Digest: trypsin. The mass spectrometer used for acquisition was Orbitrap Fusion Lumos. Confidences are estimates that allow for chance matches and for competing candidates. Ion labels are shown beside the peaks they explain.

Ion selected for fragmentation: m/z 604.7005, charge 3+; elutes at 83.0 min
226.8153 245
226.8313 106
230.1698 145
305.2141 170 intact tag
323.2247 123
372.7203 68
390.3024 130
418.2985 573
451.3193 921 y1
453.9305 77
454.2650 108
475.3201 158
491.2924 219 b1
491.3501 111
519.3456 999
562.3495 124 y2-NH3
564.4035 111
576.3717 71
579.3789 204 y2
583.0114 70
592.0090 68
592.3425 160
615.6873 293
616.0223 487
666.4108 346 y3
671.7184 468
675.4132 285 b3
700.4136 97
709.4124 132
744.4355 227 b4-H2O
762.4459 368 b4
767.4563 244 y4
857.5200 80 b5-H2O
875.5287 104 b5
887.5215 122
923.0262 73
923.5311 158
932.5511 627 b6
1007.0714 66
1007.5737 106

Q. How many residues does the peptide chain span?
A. 11 amino acid residues.

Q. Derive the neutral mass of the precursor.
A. Result 1811.080 Da; calc: (m/z − 1.00728) × 3.

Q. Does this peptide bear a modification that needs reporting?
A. Yes. Modification(s): a TMTpro tag on the N-terminus and a TMTpro tag on K11.

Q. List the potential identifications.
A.
1. (tmtpro)-WIASLGITSQK(tmtpro) | almost certain, 99%

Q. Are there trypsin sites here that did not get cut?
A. Zero missed sites.

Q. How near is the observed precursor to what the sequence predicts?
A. Theoretical m/z = 604.7007, thus error = -0.3 ppm.